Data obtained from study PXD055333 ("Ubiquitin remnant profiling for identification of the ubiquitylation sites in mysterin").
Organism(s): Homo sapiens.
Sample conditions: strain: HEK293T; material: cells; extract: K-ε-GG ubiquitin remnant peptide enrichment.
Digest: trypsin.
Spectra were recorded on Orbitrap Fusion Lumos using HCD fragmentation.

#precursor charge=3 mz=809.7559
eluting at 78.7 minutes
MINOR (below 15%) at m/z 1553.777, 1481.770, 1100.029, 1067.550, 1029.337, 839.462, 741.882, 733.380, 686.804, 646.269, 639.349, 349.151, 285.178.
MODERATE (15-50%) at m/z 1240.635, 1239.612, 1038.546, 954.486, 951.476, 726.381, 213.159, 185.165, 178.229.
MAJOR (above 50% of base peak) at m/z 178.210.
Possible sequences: {"VIQSVANYAK[GG]GDLDISYITSR": "probable"}
Modified residues: a diglycine remnant of ubiquitin on K10; Formula: C106H171N29O36; Matched intensity: 39%; Bonds covered: 7 of 20; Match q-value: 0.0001; Protein match: Cyclin-G-associated kinase (GAK, O14976); Residues: 396-416
Ions assigned: 185.165 a2 | 213.159 b2 | 349.151 int. ANY | 639.349 y5 | 726.381 y6 | 839.462 y7 | 954.486 y8 | 1239.612 y11 | 1481.770 y12